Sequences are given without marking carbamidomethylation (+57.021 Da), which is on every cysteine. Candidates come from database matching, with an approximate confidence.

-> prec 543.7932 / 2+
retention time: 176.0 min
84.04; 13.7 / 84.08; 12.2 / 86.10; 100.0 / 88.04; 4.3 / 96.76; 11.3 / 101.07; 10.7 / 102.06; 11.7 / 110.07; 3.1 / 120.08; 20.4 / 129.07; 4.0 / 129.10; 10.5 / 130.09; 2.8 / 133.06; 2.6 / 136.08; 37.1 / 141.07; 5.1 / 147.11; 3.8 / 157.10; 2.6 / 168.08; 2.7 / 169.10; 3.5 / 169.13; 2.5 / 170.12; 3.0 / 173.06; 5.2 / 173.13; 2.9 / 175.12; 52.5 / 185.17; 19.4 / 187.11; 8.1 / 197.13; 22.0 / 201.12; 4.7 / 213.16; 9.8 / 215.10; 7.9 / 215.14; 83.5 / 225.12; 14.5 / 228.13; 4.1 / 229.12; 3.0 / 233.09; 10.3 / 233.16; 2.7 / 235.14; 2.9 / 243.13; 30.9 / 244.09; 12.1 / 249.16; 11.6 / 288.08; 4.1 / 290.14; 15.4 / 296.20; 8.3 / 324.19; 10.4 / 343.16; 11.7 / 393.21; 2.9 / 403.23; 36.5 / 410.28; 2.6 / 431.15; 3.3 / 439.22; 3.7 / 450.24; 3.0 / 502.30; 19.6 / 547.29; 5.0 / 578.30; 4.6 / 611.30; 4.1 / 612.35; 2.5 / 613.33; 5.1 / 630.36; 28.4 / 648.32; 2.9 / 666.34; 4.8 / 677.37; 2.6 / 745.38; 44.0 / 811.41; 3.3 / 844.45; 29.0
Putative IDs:
* ELVDQVLDR	very strong
Mods: none; Chemical formula: C46H79N13O17; Calculated monoisotopic mass: 1085.5717 Da; Precursor mass error: +0.1 ppm; Intensity explained: 72%; Bonds covered: 7 of 8; Neutral mass: 1085.572 Da; Stretches of unproven order: E1-L2
What each peak is: 84.04 E-H2O immonium, 86.10 L/I immonium, 88.04 D immonium, 101.07 Q immonium, 102.06 a1, 175.12 y1, 185.17 int. LV-CO, 187.11 int. VD-CO, 201.12 int. LD-CO, 213.16 int. LV, 215.10 int. VD, 215.14 a2, 225.12 b2-H2O, 228.13 int. QV, 229.12 int. LD, 243.13 b2, 244.09 int. DQ, 290.14 y2, 324.19 b3-H2O, 343.16 int. VDQ, 403.23 y3, 439.22 b4-H2O, 502.30 y4, 612.35 y5-H2O, 613.33 y5-NH3, 630.36 y5, 666.34 b6-H2O, 745.38 y6, 844.45 y7

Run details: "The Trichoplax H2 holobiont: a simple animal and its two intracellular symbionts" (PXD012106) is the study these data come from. Sample: Trichoplax sp. H2. The digest was prepared with trypsin. Precursors were fragmented using HCD; instrument: Q Exactive.